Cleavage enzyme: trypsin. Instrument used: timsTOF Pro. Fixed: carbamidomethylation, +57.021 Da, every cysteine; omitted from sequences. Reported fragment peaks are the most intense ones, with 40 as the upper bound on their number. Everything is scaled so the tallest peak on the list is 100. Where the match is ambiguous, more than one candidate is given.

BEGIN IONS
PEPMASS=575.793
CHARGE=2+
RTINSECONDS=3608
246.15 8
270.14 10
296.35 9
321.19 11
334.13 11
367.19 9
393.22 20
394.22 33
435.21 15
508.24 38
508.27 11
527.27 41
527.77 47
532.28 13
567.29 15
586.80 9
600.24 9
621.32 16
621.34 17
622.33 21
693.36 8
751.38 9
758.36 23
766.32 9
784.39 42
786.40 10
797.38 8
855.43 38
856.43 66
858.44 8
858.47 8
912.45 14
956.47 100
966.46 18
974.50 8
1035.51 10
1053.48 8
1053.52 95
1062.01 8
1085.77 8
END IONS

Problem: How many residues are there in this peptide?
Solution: 10 residues.

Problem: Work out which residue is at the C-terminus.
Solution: Residue: arginine (R).

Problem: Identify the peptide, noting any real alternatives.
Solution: PPTAYIDFAR (0.99)

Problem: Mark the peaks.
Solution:
| m/z | ion |
|---|---|
| 956.47 | y8 |
| 1053.52 | y9 |
| 527.77 | y9 2+ isotope |
| 784.39 | y6 |
| 527.27 | y9 2+ |
| 855.43 | y7 |
| 508.24 | y4 |
| 758.36 | b7 |
| 393.22 | y3 |
| 621.34 | y5 |
| 567.29 | p-NH3 2+ |
| 1035.51 | y9-H2O |
| 270.14 | int PTA |
| 367.19 | b4 |
| 246.15 | y2 |

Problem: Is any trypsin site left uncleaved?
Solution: None were missed.

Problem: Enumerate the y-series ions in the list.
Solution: y2, y3, y4, y5, y6, y7, y8 and y9.

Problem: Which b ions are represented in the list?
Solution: b4 and b7.